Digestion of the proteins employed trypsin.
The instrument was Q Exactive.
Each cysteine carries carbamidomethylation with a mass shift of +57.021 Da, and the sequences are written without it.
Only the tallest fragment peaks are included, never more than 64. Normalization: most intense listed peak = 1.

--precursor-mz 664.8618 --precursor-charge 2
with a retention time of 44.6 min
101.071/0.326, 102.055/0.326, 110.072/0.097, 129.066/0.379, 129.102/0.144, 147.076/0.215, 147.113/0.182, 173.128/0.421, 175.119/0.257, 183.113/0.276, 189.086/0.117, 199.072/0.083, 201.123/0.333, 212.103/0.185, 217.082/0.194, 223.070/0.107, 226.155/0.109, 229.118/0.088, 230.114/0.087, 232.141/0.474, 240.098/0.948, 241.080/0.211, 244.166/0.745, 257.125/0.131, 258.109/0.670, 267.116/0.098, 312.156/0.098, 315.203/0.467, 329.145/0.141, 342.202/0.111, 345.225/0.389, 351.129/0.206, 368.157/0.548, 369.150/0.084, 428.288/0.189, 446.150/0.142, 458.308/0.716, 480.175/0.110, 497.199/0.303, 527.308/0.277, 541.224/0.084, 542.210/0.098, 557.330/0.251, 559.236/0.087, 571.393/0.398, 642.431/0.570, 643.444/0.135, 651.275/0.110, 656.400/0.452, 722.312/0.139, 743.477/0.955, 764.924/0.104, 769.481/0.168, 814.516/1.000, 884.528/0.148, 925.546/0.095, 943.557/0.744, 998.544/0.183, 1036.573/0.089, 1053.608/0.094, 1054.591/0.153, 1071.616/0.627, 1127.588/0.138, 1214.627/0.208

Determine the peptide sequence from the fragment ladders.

Charge 2+ and m/z 664.8618 put the neutral mass of the precursor at 1327.709 Da.

y series (read from the C-terminus; start 19.018, water plus a proton):
y1 175.119: +156.101 = R
y2 232.141: +57.022 = G
y3 345.225: +113.084 = L/I
y4 458.308: +113.083 = L/I
y5 571.393: +113.085 = L/I
y6 642.431: +71.038 = A
y7 743.477: +101.046 = T
y8 814.516: +71.039 = A
y9 943.557: +129.041 = E
y10 1071.616: +128.059 = Q
Delta (MH+ - last y): 257.10 = a gap that could be A + W, or C(+57.02) + P, or E + Q

The steps fix [257.10]QEATALLLGR, where a mass stands for residues that they leave open. L stands for leucine or isoleucine, which have the same mass.

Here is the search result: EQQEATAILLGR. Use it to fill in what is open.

EQ accounts for the 257.10 gap (calc. 257.101).
Calculated mass 1327.710 Da; observed 1327.709 Da.

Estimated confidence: very strong
Explained peaks:
immonium Q: 101.071
a1: 102.055
y1: 175.119
a2: 230.114
y2: 232.141
b2-H2O: 240.098
b2-NH3: 241.080
int QQ: 257.125
b2: 258.109
int QEA: 329.145
y3: 345.225
b3-H2O: 368.157
y4: 458.308
b4-H2O: 497.199
y10-H2O(2+): 527.308
y5: 571.393
y6: 642.431
y7: 743.477
y8: 814.516
y9-H2O: 925.546
y9: 943.557
y10-H2O: 1053.608
y10-NH3: 1054.591
y10: 1071.616
Likely interfering peptide: ISENDIVEIAPK (2+), giving y1 147.113, b2 201.123, y2 244.166, y3 315.203, y4 428.288, y5 557.330, b5 559.236, y6 656.400, y7 769.481, y10 1127.588, y11 1214.627